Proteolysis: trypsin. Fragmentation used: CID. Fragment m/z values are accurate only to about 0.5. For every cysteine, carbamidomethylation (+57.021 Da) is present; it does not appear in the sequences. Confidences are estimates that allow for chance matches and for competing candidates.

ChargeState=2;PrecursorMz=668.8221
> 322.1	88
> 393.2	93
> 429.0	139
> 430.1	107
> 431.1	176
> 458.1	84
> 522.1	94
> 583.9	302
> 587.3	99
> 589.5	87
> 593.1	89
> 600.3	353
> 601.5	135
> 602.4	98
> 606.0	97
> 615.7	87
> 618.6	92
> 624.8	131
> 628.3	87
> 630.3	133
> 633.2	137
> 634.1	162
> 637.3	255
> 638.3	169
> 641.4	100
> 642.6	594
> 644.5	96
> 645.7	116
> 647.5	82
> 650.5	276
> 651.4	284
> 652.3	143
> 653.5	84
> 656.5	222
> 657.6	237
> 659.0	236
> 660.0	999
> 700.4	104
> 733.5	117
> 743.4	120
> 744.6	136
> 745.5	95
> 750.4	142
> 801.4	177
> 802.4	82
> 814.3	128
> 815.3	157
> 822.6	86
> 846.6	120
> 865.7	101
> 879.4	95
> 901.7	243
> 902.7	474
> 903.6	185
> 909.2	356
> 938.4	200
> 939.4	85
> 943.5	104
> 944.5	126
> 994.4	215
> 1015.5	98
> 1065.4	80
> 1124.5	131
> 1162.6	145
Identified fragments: y2 = 322.1; y3 = 393.2; y4 = 522.1; y5 = 637.3; y6 = 750.4; y7 = 879.4; y8 = 994.4; y9 = 1065.4; y10^2+ = 583.9; b5 = 458.1; b6 = 587.3; b7 = 700.4; b8 = 815.3; b9 = 944.5; b10 = 1015.5; b11 = 1162.6; parent-H2O^2+ = 660.0
Candidate: GLTADEIDEAFR
Reliability: 99%
Calculated monoisotopic mass: 1335.6307 Da; Bonds covered: 10 of 11; Stretches of unproven order: G1-L2